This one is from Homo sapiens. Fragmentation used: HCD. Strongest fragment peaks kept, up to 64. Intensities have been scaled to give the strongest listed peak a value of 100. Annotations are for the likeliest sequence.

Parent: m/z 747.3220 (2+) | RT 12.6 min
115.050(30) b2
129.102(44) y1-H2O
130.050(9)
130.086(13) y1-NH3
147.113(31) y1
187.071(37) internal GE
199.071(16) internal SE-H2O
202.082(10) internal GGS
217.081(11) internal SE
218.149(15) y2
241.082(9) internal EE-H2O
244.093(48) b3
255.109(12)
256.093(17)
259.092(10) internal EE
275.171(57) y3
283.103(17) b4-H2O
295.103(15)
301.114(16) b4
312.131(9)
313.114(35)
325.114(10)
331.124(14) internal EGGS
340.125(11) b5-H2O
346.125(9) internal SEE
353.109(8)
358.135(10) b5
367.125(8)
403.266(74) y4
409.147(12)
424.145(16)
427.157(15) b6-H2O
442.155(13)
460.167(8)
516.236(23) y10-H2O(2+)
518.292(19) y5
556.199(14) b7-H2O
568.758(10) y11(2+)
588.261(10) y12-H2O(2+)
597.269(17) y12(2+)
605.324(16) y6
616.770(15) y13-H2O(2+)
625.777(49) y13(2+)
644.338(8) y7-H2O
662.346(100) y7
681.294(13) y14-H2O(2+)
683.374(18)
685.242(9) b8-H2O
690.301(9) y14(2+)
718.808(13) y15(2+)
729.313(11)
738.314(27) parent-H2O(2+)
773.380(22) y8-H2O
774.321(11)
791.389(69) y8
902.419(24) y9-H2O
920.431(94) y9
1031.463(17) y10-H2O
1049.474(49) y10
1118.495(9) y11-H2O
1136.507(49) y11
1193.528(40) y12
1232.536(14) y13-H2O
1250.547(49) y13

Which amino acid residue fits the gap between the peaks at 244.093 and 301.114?
A gap of 57.021 fits glycine (G), residue mass 57.021.

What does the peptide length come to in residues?
Residue count: 16.

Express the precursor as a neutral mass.
Take the m/z, subtract 1.00728, multiply what remains by 2, and you get 1492.629 Da.

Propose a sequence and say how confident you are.
GGEGGSEEEGSDKGAK, 99%

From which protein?
Neurofilament medium polypeptide (NEFM, P07197), residues 778 to 793.